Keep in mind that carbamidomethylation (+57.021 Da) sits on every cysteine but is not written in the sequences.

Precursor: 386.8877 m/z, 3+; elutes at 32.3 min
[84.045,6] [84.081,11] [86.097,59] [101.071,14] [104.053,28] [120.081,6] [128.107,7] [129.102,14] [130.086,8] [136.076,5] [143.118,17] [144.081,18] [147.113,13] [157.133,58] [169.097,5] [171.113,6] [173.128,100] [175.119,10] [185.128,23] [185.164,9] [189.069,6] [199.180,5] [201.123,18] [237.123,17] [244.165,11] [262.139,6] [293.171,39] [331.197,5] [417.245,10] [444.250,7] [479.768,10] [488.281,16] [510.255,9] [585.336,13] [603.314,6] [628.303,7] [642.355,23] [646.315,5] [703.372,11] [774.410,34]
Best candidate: TVAIAADRVDK [99%]
Intensity explained: 60%; Cleavages seen: 6 of 10; Stretches of unproven order: T1-V2, A6-V9
Assignments: 173.128 a2 | 86.097 Imm-L/I | 157.133 internal-AI-CO | 774.410 y7 | 185.128 internal-AI | 201.123 b2 | 143.118 internal-VA-CO | 129.102 y1-H2O | 147.113 y1 | 703.372 y6 | 84.081 Imm-K-NH3 | 244.165 a3 | 479.768 y9++ | 130.086 y1-NH3 | 444.250 y8++ | 171.113 internal-VA | 262.139 y2
Likely also present: MGPAIER, 2+, precursor 387.20. Ions: 175.119 y1 | 189.069 b2 | 417.245 y3 | 488.281 y4 | 585.336 y5 | 642.355 y6

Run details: Sampled organism(s): Mus musculus. Conditions of this sample: material: retina; genotype: Pde6b rd10 homozygous; health: retinitis pigmentosa model; time: postnatal day 38; setting: dark rearing to postnatal day 28, then cyclic light rearing for 9 days; sex: male. Enzyme: trypsin. For these measurements the instrument was Q Exactive and fragmentation was done by HCD.